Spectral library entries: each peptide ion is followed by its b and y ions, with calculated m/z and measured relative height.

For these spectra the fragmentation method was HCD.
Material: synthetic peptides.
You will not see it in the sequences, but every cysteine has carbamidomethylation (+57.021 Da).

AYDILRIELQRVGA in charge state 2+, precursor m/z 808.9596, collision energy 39
147.08|11 "y2"
235.11|50 "b2"
246.14|9 "y3"
350.13|100 "b3"
402.25|11 "y4"
463.22|18 "b4"
530.30|11 "y5"
634.40|86 "y11^2"
643.39|27 "y6"
686.39|16 "b11^2"
691.91|9 "y12^2"
732.40|16 "b6"
772.43|25 "y7"
773.44|70 "y13^2"
885.52|30 "y8"
974.53|27 "b8"
1215.67|14 "b10"

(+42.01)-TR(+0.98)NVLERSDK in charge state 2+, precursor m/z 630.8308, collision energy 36
147.11|25 "y1"
262.14|9 "y2"
301.15|5 "b2"
349.17|3 "y3"
415.19|10 "b3"
423.74|4 "y7^2"
480.76|17 "y8^2"
505.27|20 "y4"
514.26|9 "b4"
634.32|36 "y5"
747.40|100 "y6"
846.47|43 "y7"
960.51|76 "y8"
1114.55|4 "b9"

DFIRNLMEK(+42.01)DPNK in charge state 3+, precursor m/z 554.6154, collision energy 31
147.11|6 "y1"
261.16|9 "y2"
263.10|17 "b2"
322.17|2 "y5^2"
323.67|6 "b5^2"
358.21|100 "y3"
380.21|11 "b6^2"
452.22|1 "y7^2"
473.24|18 "y4"
532.29|12 "b4"
643.34|37 "y5"
643.83|17 "y10^2"
646.33|61 "b5"
700.37|86 "y11^2"
759.41|77 "b6"
772.38|75 "y6"
773.91|1 "y12^2"
890.46|20 "b7"
903.42|29 "y7"
1019.50|11 "b8"

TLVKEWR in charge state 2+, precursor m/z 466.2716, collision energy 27
175.12|6 "y1"
215.14|91 "b2"
309.67|11 "y4^2"
314.21|9 "b3"
359.21|71 "y5^2"
361.20|44 "y2"
415.75|27 "y6^2"
442.30|2 "b4"
490.24|36 "y3"
571.34|11 "b5"
618.34|75 "y4"
717.40|100 "y5"
830.49|2 "y6"

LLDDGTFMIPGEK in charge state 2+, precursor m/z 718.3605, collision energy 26
147.11|2 "y1"
227.18|27 "b2"
333.18|3 "y3"
342.20|9 "b3"
430.23|100 "y4"
457.23|6 "b4"
514.25|1 "b5"
543.31|11 "y5"
615.30|2 "b6"
661.82|3 "y12^2"
674.35|11 "y6"
821.42|18 "y7"
893.41|7 "b8"
922.47|7 "y8"
979.49|13 "y9"
1006.49|3 "b9"
1094.52|12 "y10"
1209.55|54 "y11"
1322.63|4 "y12"

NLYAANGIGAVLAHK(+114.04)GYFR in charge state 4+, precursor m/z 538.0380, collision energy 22
228.13|12 "b2"
391.20|3 "b3"
402.22|3 "y9^3"
444.91|7 "y11^3"
496.76|7 "y7^2"
553.30|11 "y8^2"
563.31|2 "y15^3"
586.98|4 "y16^3"
602.83|13 "y9^2"
638.35|6 "y10^2"
641.34|28 "y17^3"
666.86|100 "y11^2"
679.03|5 "y18^3"
704.34|21 "b7"
723.40|5 "y12^2"
751.91|5 "y13^2"
808.94|5 "y14^2"
844.46|10 "y15^2"

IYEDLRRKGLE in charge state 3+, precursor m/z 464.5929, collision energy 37
148.06|3 "y1"
261.14|1 "y2"
277.15|1 "b2"
436.28|53 "y7^2"
446.26|3 "y4"
493.79|13 "y8^2"
558.31|24 "y9^2"
566.32|2 "b9^2"
602.36|3 "y5"
639.84|100 "y10^2"

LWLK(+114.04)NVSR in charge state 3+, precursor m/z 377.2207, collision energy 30
159.09|31 "Imm-W"
175.12|29 "y1"
262.15|79 "y2"
300.17|52 "b2"
359.20|9 "y5^2"
361.22|37 "y3"
413.25|27 "b3"
415.75|14 "y6^2"
475.26|100 "y4"
508.79|6 "y7^2"
717.40|36 "y5"
830.48|12 "y6"

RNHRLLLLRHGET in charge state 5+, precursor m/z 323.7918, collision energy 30
120.07|55 "y1"
188.78|11 "b4^3"
204.61|7 "b3^2"
264.16|4 "b6^3"
271.15|21 "b2"
282.66|55 "b4^2"
339.20|23 "b5^2"
391.59|100 "b9^3"
395.74|52 "b6^2"
408.21|6 "b3"
437.27|13 "b10^3"
452.29|34 "b7^2"
456.28|10 "b11^3"
508.83|36 "b8^2"
586.88|22 "b9^2"

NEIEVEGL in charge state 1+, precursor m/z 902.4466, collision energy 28
132.10|1 "y1"
189.12|2 "y2"
244.09|69 "b2"
318.17|9 "y3"
357.18|66 "b3"
417.23|7 "y4"
486.22|100 "b4"
546.28|9 "y5"
585.29|35 "b5"
659.36|4 "y6"
714.33|14 "b6"
771.35|6 "b7"

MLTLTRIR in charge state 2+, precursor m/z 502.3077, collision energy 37
175.12|100 "y1"
245.13|53 "b2"
273.18|3 "y4^2"
288.20|9 "y2"
329.72|6 "y5^2"
346.18|16 "b3"
380.25|29 "y6^2"
436.79|38 "y7^2"
444.30|3 "y3"
545.35|13 "y4"
658.44|13 "y5"
716.41|24 "b6"
759.48|41 "y6"
829.50|15 "b7"
872.57|10 "y7"